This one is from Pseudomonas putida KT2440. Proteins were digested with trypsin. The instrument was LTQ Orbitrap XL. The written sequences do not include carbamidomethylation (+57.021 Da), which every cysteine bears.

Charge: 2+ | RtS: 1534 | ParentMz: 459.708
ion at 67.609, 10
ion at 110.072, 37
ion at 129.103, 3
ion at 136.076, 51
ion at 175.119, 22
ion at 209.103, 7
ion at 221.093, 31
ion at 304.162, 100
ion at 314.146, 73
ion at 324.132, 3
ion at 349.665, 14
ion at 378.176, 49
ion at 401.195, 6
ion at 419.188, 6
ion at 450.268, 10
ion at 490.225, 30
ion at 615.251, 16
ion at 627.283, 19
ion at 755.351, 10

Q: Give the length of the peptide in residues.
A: Length: 8 residues.

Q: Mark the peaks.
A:
- y1 +R, 175.12
- y2 +E, 304.16
- y3 +D, 419.19
- y4 +A, 490.23
- y5 +H, 627.28
- y5++, 314.15
- y6++ +A, 349.67
- y7++ +G, 378.18
- b2 +YG, 221.09
- b6, 615.25
- internal AH, 209.10
- internal HAD, 324.13
- immonium H, 110.07
- immonium Y, 136.08

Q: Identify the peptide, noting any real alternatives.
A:
1) YGAHADER (99%)

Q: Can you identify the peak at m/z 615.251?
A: The ion observed at m/z 615.251 is b6. It represents the first 6 residues (YGAHAD), charge 1+.

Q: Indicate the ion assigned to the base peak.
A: That's y2 at m/z 304.162, in other words the last 2 residues (ER), charge 1+.

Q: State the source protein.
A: Serine:H+ symport permease, threonine-insensitive (sdaC, Q88GX8), residues 240 to 247.